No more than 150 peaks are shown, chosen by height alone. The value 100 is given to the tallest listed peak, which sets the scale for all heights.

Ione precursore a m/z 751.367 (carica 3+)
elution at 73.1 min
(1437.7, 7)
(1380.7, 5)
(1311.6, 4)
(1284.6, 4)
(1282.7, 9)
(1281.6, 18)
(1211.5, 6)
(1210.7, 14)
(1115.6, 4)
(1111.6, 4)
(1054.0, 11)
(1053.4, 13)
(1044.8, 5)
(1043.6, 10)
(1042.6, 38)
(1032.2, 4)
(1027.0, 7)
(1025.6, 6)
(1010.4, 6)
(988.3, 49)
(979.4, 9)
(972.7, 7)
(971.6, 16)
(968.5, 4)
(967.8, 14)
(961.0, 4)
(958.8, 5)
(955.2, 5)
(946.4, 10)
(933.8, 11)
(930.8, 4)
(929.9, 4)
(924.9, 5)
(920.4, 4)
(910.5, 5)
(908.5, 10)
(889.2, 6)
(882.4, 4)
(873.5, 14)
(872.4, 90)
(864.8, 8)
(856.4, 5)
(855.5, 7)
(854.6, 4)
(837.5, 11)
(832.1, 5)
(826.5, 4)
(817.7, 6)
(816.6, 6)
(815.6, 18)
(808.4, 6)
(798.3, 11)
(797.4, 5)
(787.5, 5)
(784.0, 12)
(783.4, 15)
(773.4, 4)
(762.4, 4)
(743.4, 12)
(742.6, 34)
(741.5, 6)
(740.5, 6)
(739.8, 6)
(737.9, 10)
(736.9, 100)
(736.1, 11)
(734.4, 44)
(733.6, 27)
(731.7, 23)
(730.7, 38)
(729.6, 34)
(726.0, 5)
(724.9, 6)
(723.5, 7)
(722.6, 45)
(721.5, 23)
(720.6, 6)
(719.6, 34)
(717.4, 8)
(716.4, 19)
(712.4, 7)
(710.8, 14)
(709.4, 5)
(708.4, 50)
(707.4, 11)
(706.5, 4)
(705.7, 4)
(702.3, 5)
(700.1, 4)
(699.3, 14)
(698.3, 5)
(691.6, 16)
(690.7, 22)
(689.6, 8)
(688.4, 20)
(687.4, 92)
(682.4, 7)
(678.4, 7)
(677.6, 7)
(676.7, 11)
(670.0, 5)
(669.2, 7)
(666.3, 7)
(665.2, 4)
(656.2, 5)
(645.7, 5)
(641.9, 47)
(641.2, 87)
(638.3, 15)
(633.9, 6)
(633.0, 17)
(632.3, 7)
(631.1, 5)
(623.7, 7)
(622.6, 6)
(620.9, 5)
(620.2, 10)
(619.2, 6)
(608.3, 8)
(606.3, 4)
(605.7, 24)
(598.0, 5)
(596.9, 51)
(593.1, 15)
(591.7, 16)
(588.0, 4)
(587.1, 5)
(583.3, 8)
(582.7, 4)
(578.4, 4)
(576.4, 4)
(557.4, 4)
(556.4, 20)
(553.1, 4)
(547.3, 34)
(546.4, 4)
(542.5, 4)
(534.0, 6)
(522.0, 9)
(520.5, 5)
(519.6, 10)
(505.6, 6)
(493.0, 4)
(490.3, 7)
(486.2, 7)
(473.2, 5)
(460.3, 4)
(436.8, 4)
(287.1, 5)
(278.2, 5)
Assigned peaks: -
Likeliest peptide: no peptide assigned
Neutral mass: 2251.079 Da

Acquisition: Species: Bacillus subtilis subsp. subtilis str. 168. Conditions of this sample: strain: 168 trp+; material: cells; extract: Lys-C digest; method: LTQ Orbitrap Elite, CID. Fragmentation type: CID. Fragment m/z values are accurate only to about 0.5.